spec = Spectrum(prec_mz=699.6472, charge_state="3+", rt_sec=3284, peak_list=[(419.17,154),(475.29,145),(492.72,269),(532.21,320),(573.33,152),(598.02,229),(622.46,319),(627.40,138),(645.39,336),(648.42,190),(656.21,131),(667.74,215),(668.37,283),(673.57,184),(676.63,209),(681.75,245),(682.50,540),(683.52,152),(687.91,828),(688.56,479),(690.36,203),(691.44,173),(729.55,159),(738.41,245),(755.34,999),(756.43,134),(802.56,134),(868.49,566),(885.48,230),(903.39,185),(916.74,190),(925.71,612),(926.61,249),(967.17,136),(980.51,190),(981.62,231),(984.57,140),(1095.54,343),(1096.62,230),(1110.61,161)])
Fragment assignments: y(4) at 475.29; y(5) +F at 622.46; y(8) +DNE at 980.51; y(9) +D at 1095.54; y(10)^2 +V at 598.02; y(11)^2 +T at 648.42; b(5) at 573.33; b(9) at 903.39; b(14)^2 at 738.41; b(17)^2 +FNL at 925.71; b(14)-18^2 at 729.55; b(18)-18^2 at 967.17; y(9) M+1 at 1096.62
Best candidate: TQDLDGN[+0.9840]GTVDDNEFNLTK
Assignment confidence: 0.80
Measured neutral mass: 2095.920 Da

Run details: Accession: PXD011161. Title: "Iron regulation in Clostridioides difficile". Taxon: Clostridioides difficile 050-P50-2011. The study examines how Clostridioides difficile adapts to iron limitation and what role the ferric uptake regulator Fur plays, using transcriptomics, proteomics and metabolomics. Wild type and a fur mutant were grown in minimal medium with low (0.2 µM) or high (15 µM) iron and harvested in exponential phase. Sample details: material: cells (cytoplasmic proteome); genotype: wild type; treatment: high iron; dose: 15 µM iron; time: exponential growth phase; medium: Clostridium difficile minimal medium (CDMM). Protease for the digest: trypsin. Instrument: LTQ Orbitrap Elite (fragmentation by CID). Fragment masses are of low resolution, good to about 0.5 m/z.